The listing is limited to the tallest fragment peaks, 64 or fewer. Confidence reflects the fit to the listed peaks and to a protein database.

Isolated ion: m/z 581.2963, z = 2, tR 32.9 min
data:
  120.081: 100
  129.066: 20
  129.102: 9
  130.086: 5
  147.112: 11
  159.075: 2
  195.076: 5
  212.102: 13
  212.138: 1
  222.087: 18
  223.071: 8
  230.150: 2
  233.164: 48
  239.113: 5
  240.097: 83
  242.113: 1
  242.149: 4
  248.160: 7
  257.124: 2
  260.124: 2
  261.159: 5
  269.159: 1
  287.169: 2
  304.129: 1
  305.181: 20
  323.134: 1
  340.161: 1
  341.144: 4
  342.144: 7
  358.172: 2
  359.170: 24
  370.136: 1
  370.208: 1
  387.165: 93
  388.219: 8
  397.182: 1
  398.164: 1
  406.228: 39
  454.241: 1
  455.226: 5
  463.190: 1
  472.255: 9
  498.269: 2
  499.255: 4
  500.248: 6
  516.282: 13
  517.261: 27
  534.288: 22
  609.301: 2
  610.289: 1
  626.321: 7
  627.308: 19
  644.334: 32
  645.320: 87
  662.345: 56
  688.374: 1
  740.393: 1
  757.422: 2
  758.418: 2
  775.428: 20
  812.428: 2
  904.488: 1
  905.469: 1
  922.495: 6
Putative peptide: [Gln->pyro-Glu]-QQFIQQTGTK
ID confidence: 0.99
Could also be: none
Modified residues: cyclisation to pyroglutamate on the N-terminus
Formula: C51H80N14O17
Monoisotopic mass: 1160.5826 Da
Precursor error: -3.9 ppm
Intensity explained: 87%
Cleavages seen: 8 of 9
Organism: Homo sapiens
Measured neutral mass: 1160.578 Da
Peak assignments:
* 120.081 = imm F
* 129.102 = y1-H2O
* 130.086 = y1-NH3
* 147.112 = y1
* 159.075 = int. TG
* 212.102 = a2
* 222.087 = b2-H2O
* 223.071 = b2-NH3
* 230.150 = y2-H2O
* 233.164 = int. FI-CO
* 240.097 = b2
* 242.113 = int. TGT-H2O
* 242.149 = int. IQ
* 248.160 = y2
* 257.124 = int. QQ
* 260.124 = int. TGT
* 261.159 = int. FI
* 287.169 = y3-H2O
* 305.181 = y3
* 340.161 = int. QQT-H2O
* 358.172 = int. QQT
* 359.170 = a3
* 370.136 = b3-NH3
* 370.208 = int. IQQ
* 387.165 = b3
* 388.219 = y7²⁺
* 406.228 = y4
* 472.255 = a4
* 500.248 = b4
* 517.261 = y5-NH3
* 534.288 = y5
* 644.334 = y6-H2O
* 645.320 = y6-NH3
* 662.345 = y6
* 757.422 = y7-H2O
* 775.428 = y7
* 904.488 = y8-H2O
* 905.469 = y8-NH3
* 922.495 = y8

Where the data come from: Origin (species): Homo sapiens. Fragmented by HCD.